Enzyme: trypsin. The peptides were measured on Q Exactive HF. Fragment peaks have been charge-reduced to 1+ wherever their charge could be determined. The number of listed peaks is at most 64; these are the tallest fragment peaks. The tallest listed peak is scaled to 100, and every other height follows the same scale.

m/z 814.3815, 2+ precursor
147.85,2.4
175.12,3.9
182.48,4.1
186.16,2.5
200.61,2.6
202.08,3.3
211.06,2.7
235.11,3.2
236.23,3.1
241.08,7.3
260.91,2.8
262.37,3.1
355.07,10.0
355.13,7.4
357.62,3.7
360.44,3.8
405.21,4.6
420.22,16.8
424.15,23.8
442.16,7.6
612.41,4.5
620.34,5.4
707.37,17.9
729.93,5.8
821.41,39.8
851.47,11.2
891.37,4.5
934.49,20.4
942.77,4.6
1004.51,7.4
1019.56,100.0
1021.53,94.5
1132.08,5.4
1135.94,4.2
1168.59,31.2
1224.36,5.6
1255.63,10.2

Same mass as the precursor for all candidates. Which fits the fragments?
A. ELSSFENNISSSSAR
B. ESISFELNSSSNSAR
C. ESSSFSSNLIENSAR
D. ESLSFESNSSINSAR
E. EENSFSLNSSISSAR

E
b and y ions matched in the spectrum: 4 for A, 1 for B, 1 for C, 1 for D and 9 for E.

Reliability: confident
Assigned peaks: 175.12: y1, 202.08: int(NS), 235.11: int(SF), 241.08: b2-H2O, 355.13: b3-H2O, 420.22: y4, 442.16: b4-H2O, 620.34: y6, 707.37: y7, 821.41: y8, 934.49: y9, 1004.51: y10-NH3, 1021.53: y10, 1168.59: y11, 1255.63: y12